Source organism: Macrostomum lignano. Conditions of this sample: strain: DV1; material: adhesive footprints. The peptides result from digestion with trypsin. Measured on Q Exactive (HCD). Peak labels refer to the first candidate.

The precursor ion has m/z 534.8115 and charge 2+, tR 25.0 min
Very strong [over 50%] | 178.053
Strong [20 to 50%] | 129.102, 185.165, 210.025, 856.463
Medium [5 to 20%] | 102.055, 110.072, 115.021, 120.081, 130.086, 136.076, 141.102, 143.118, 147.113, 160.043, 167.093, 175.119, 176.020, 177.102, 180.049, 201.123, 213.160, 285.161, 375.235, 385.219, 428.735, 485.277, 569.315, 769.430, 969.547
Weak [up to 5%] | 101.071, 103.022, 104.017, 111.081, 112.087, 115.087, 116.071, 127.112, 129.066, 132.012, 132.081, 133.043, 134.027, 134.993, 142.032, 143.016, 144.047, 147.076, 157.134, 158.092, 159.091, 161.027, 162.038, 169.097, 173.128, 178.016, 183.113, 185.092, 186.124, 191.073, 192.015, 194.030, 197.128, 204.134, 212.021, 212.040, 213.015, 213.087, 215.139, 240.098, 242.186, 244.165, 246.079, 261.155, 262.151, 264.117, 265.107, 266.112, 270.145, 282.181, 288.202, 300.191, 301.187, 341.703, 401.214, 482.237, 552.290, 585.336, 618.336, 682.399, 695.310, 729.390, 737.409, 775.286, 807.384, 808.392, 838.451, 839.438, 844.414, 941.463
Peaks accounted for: 110.072 Imm-H; 112.087 Imm-R-NH3; 158.092 y1-NH3; 175.119 y1; 185.165 a2; 213.160 b2; 282.181 b3-H2O; 285.161 y4++; 288.202 y2; 300.191 b3; 341.703 y5++; 375.235 y3; 385.219 y6++; 428.735 y7++; 482.237 SSIH[+57.0215] internal; 485.277 y8++; 552.290 y4-NH3; 569.315 y4; 682.399 y5; 769.430 y6; 838.451 y7-H2O; 839.438 y7-NH3; 856.463 y7; 969.547 y8
Candidate peptides:
1. VLSSIH[+57.0215]SLR, strong, 90%
Modifications: carbamidomethylation on H6; Precursor error: -0.3 ppm; Bond coverage: 8 of 8; Precursor neutral mass: 1067.608 Da; Order not fixed by the main ion series: none